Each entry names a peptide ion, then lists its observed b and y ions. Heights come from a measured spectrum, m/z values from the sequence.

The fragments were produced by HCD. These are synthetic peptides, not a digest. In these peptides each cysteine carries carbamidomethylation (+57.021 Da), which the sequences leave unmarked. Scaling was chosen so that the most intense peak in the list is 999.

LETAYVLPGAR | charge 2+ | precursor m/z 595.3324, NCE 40
175.119 999 y1
243.134 786 b2
246.156 100 y2
257.161 75 y5(2+)
303.178 47 y3
344.182 63 b3
400.230 539 y4
513.314 265 y5
612.383 280 y6
677.350 65 b6
775.446 250 y7
846.483 194 y8
947.531 229 y9

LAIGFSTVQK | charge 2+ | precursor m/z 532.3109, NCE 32
147.113 52 y1
185.128 503 b2
275.171 145 y2
298.213 21 b3
355.198 22 y6(2+)
374.240 75 y3
440.250 76 y8(2+)
475.287 68 y4
502.302 3 b5
562.320 203 y5
709.388 222 y6
766.409 999 y7
879.493 440 y8
950.531 177 y9

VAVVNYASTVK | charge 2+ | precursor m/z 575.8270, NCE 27
147.113 56 y1
171.113 999 b2
246.181 26 y2
270.181 709 b3
347.229 49 y3
369.250 93 b4
391.706 18 y7(2+)
434.261 141 y4
441.240 63 y8(2+)
483.293 23 b5
490.774 137 y9(2+)
505.298 223 y5
526.293 31 y10(2+)
646.356 16 b6
668.361 237 y6
782.404 916 y7
804.425 2 b8
881.473 838 y8
905.473 2 b9
980.541 506 y9
1004.541 1 b10
1051.578 179 y10

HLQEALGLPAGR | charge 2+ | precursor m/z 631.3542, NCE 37
175.119 138 y1
232.140 31 y2
251.150 999 b2
303.178 18 y3
379.209 60 b3
400.230 352 y4
508.251 72 b4
513.314 71 y5
570.336 320 y6
579.289 58 b5
683.420 213 y7
692.373 22 b6
749.394 51 b7
754.457 374 y8
862.478 20 b8
883.500 372 y9
1011.558 826 y10
1124.642 369 y11

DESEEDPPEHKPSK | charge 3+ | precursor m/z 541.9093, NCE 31
147.113 32 y1
245.077 452 b2
331.198 132 y3
332.109 45 b3
411.727 82 y7(2+)
459.293 47 y4
460.253 999 y8(2+)
461.151 159 b4
517.767 67 y9(2+)
582.288 82 y10(2+)
646.810 64 y11(2+)
690.326 314 y12(2+)
822.447 69 y7
919.500 237 y8

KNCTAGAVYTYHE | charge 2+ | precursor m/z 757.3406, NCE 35
148.060 255 y1
243.145 134 b2
285.119 999 y2
403.176 88 b3
448.183 231 y3
549.230 105 y4
703.319 146 b7
712.294 117 y5
802.388 162 b8
939.421 153 y8
1010.458 103 y9
1066.499 69 b10
1111.505 68 y10
1229.562 76 b11
1385.579 64 y12